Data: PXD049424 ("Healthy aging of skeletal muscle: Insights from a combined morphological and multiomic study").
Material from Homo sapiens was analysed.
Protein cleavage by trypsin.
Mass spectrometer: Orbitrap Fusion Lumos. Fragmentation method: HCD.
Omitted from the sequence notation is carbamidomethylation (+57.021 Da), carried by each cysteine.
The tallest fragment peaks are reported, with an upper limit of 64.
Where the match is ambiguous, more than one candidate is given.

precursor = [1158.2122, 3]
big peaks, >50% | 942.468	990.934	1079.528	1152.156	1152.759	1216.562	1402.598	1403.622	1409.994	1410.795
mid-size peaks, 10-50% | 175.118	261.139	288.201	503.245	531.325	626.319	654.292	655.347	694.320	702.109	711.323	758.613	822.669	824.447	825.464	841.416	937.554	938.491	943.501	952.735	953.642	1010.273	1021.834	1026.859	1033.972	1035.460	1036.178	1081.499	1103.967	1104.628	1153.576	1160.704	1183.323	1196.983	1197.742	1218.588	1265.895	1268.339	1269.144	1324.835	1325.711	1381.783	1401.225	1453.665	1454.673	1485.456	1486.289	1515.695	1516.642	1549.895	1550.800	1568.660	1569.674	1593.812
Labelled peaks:
175.118,y1 +R
288.201,y2 +L
841.416,y6
942.468,y7 +T
1079.528,y8 +H
503.245,b4
Proposed peptide: YPIEHGVVTNWDDM(ox)EKIWYHTFYNELR as its M+1 isotope [about even, 50%] / YP(ox)IEHGVVTNWDDMEKIWYHTFYNELR as its M+1 isotope [less likely, 10%]
The peaks do not settle the modification site.
Observed mass: 3471.615 Da (M+1 peak)